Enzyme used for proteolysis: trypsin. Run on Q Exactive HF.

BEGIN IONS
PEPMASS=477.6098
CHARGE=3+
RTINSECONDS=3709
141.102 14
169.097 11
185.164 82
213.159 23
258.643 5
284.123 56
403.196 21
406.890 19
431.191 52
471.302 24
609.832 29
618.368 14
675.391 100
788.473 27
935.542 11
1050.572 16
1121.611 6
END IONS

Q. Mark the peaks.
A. y6+ 675.391; a2+ 185.164; internal PAD 284.123; internal PADF 431.191; y11++ 609.832; y7+ 788.473; y4+ 471.302; b2+ 213.159; y11+++ 406.890; y9+ 1050.572; y5+ 618.368; internal PA-CO 141.102; internal PA 169.097; y8+ 935.542; y10+ 1121.611

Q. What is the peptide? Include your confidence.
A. LVPADFIGFARPK
Probability: 99%